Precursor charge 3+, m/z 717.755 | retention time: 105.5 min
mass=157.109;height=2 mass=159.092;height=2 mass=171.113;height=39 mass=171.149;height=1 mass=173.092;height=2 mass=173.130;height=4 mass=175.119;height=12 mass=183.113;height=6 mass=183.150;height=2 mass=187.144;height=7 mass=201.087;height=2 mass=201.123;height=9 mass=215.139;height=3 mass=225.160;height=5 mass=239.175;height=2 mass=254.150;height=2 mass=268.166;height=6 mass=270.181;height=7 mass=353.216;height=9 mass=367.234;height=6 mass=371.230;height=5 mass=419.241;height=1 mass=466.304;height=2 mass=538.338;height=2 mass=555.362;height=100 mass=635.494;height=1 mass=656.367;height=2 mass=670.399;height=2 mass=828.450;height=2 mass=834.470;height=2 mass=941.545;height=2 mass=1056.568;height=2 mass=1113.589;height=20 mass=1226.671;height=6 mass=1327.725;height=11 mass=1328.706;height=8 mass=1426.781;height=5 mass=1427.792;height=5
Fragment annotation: {"y1 +R": 175.119, "y5": 555.362, "y16 2+": 834.470, "b2 +AV": 171.113, "b3 +V": 270.181, "b4 +T": 371.230, "y1-H2O": 157.109, "y5-NH3": 538.338, "b4-H2O": 353.216, "b5-H2O": 466.304, "internal VT-CO": 173.130, "internal VT-H2O": 183.113, "internal TL-CO": 187.144, "internal VT": 201.123, "internal TL": 215.139, "internal PGI": 268.166}
Call: AVVTLGTLADRLTGIDPGILR [probable]
PTMs: none; Chemical formula: C95H167N27O29; Monoisotopic mass: 2150.2423 Da; Share of listed intensity explained: 70%; Backbone bonds with an ion: 6 of 20; Order not shown by the fragments: A1-V2, G6-D16, P17-L20

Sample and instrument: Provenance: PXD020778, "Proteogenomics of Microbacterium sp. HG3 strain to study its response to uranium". Biological source: Microbacterium sp. Sample conditions: strain: HG3. Proteolysis: trypsin. Acquired on Q Exactive HF.